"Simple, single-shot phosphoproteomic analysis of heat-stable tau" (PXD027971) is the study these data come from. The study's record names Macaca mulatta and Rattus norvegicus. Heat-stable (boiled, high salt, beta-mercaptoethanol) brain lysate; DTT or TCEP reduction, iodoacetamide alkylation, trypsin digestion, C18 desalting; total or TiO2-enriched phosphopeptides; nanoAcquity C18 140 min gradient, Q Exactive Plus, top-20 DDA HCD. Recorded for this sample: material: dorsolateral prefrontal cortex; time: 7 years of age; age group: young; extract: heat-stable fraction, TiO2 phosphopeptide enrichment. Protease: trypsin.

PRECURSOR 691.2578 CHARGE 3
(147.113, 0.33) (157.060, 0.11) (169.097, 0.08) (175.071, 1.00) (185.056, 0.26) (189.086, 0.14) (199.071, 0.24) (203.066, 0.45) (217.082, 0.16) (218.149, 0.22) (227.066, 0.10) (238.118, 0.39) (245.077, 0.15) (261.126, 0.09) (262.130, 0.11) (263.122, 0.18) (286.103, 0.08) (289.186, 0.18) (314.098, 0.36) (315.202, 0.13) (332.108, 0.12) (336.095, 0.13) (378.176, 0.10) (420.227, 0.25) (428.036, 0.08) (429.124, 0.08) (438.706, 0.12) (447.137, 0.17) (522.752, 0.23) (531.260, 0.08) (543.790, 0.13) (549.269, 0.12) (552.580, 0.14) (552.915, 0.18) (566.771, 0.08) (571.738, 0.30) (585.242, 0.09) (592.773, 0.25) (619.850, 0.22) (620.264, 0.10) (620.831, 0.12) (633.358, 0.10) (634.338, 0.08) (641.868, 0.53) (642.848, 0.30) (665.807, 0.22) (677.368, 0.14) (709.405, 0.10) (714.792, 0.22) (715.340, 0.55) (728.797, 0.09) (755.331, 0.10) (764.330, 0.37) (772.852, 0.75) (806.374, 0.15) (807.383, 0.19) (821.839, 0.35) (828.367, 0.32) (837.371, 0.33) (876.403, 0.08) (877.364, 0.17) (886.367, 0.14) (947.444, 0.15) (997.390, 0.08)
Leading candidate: DSEDVS[+79.9663]ERDS[+79.9663]DKEMAAK (almost certain, 99%)
Modified residues: phosphorylation on S6 and phosphorylation on S10; Molecular formula: C74H124N22O41P2S; Mass error: +1.2 ppm; Intensity explained: 37%; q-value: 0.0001; Residues the ladder does not order: D1-S2, V5-D11
Marked peaks:
(147.113, 0.33)[y1] (157.060, 0.11)[?] (169.097, 0.08)[?] (175.071, 1.00)[a2] (185.056, 0.26)[b2-H2O] (189.086, 0.14)[?] (199.071, 0.24)[?] (203.066, 0.45)[b2] (217.082, 0.16)[?] (218.149, 0.22)[y2] (227.066, 0.10)[?] (238.118, 0.39)[?] (245.077, 0.15)[?] (261.126, 0.09)[?] (262.130, 0.11)[?] (263.122, 0.18)[?] (286.103, 0.08)[?] (289.186, 0.18)[y3] (314.098, 0.36)[b3-H2O] (315.202, 0.13)[?] (332.108, 0.12)[b3] (336.095, 0.13)[?] (378.176, 0.10)[?] (420.227, 0.25)[y4] (428.036, 0.08)[?] (429.124, 0.08)[b4-H2O] (438.706, 0.12)[?] (447.137, 0.17)[b4] (522.752, 0.23)[?] (531.260, 0.08)[y5-H2O] (543.790, 0.13)[?] (549.269, 0.12)[y5] (552.580, 0.14)[?] (552.915, 0.18)[?] (566.771, 0.08)[y10-H3PO4^2] (571.738, 0.30)[?] (585.242, 0.09)[?] (592.773, 0.25)[?] (619.850, 0.22)[?] (620.264, 0.10)[?] (620.831, 0.12)[?] (633.358, 0.10)[?] (634.338, 0.08)[?] (641.868, 0.53)[?] (642.848, 0.30)[?] (665.807, 0.22)[?] (677.368, 0.14)[y6] (709.405, 0.10)[?] (714.792, 0.22)[y12-H3PO4^2] (715.340, 0.55)[?] (728.797, 0.09)[?] (755.331, 0.10)[?] (764.330, 0.37)[y13-H3PO4^2] (772.852, 0.75)[?] (806.374, 0.15)[?] (807.383, 0.19)[?] (821.839, 0.35)[y14-H3PO4^2] (828.367, 0.32)[?] (837.371, 0.33)[?] (876.403, 0.08)[?] (877.364, 0.17)[?] (886.367, 0.14)[y15-H3PO4^2] (947.444, 0.15)[?] (997.390, 0.08)[?]